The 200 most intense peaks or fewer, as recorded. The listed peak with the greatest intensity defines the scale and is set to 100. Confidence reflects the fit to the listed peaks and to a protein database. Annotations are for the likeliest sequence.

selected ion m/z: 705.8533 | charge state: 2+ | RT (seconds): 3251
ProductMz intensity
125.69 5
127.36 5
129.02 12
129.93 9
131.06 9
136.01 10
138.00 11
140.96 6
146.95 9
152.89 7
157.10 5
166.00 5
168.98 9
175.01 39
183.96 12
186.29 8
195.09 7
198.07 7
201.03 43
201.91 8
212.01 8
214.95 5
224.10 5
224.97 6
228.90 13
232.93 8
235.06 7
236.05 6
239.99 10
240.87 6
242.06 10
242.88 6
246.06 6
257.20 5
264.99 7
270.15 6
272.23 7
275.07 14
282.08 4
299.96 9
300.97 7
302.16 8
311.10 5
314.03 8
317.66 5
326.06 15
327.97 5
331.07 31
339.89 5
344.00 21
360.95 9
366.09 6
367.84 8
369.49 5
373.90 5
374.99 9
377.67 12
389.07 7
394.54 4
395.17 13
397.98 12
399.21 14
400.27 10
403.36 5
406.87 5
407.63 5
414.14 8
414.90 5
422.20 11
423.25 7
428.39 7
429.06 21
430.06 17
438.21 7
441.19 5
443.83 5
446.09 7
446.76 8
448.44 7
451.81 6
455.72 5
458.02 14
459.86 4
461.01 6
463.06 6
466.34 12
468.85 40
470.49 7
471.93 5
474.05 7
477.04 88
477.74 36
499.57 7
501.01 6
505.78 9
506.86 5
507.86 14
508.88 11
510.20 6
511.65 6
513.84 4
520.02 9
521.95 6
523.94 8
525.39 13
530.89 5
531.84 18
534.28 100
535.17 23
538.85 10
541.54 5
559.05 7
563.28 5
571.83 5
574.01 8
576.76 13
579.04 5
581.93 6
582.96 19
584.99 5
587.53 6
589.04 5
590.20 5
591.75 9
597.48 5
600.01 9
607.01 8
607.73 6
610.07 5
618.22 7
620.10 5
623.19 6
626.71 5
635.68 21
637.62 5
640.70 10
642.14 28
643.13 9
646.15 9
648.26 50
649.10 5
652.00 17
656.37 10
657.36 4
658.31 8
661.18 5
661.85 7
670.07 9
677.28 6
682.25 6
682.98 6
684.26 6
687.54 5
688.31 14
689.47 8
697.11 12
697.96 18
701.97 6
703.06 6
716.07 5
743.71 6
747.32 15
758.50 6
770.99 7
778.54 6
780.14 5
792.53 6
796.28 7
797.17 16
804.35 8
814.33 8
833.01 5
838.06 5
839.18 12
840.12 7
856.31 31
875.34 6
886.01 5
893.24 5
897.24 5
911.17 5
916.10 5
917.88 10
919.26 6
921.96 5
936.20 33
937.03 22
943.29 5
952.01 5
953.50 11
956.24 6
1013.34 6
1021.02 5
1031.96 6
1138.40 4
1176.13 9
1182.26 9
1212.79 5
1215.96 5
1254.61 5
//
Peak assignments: 175.01: y(1) | 331.07: y(2) | 688.31: y(5) | 856.31: y(7) | 953.50: y(8) | 477.04: y(8)++ | 534.28: y(9)++ | 591.75: y(10)++ | 648.26: y(11)++ | 228.90: b(2) | 344.00: b(3) | 458.02: b(4) | 314.03: y(2)-NH3 | 326.06: b(3)-H2O | 201.03: a(2) | 689.47: y(5) isotope
Matches:
1. DIDNPPAEVERR (99%)
Mods: none | Molecular formula: C58H95N19O22 | Intensity explained: 25% | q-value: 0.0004 | Taxon: Homo sapiens | Order taken from the database: P6-A7, E8-E10

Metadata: Sample organism: Homo sapiens. Conditions of this sample: run type: fraction series; material: subcutaneous adipose tissue; fraction: gel slice 1. Peptides were produced with trypsin as the protease. The instrument used was Orbitrap Fusion Lumos. Fragment m/z values are accurate only to about 0.5.